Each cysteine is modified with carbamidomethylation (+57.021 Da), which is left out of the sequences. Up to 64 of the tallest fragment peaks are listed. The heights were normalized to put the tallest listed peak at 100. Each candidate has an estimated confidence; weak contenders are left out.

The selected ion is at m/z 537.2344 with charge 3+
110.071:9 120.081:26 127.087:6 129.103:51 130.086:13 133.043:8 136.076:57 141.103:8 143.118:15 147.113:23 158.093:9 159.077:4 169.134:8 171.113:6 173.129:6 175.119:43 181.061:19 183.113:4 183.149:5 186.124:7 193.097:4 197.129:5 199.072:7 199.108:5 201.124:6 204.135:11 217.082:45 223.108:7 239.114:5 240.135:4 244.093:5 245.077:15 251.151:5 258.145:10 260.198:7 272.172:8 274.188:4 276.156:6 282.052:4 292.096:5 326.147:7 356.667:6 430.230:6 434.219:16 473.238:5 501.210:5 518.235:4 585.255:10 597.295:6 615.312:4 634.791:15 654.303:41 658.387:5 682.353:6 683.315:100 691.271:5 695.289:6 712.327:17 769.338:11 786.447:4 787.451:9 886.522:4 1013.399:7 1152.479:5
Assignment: DEPVRDEN(deam)GYCVR - 99%
Modifications: deamidation on N8
Elemental formula: C65H100N20O26S
Theoretical neutral mass: 1608.6838 Da
Matched intensity: 52%
Bond coverage: 10 of 12
Species: Homo sapiens
Precursor neutral mass: 1608.681 Da
Residues whose order the peaks leave open: D1-E2, G9-Y10
Labelled peaks:
110.071 9 n/a
120.081 26 n/a
127.087 6 n/a
129.103 51 n/a
130.086 13 n/a
133.043 8 imm. C(cam)
136.076 57 imm. Y
141.103 8 n/a
143.118 15 n/a
147.113 23 n/a
158.093 9 y1-NH3
159.077 4 n/a
169.134 8 int. PV-CO
171.113 6 n/a
173.129 6 n/a
175.119 43 y1
181.061 19 n/a
183.113 4 n/a
183.149 5 n/a
186.124 7 n/a
193.097 4 n/a
197.129 5 int. PV
199.072 7 n/a
199.108 5 n/a
201.124 6 n/a
204.135 11 n/a
217.082 45 a2
223.108 7 n/a
239.114 5 n/a
240.135 4 n/a
244.093 5 n/a
245.077 15 b2
251.151 5 n/a
258.145 10 n/a
260.198 7 n/a
272.172 8 n/a
274.188 4 y2
276.156 6 n/a
282.052 4 n/a
292.096 5 n/a
326.147 7 n/a
356.667 6 b6++
430.230 6 n/a
434.219 16 y3
473.238 5 n/a
501.210 5 n/a
518.235 4 n/a
585.255 10 y9++
597.295 6 b5
615.312 4 n/a
634.791 15 y10++
654.303 41 y5
658.387 5 n/a
682.353 6 n/a
683.315 100 y11++
691.271 5 n/a
695.289 6 n/a
712.327 17 b6
769.338 11 y6
786.447 4 n/a
787.451 9 n/a
886.522 4 n/a
1013.399 7 n/a
1152.479 5 y9-NH3

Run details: The sample material stems from Homo sapiens. Experimental condition: clinical group: histologically normal; time: adult; material: liver; extract: SDS-PAGE gel protein fractionation; method: gel fractionation, LTQ Orbitrap Elite; fraction: 09. Digestion of the proteins employed trypsin. Acquired with HCD fragmentation.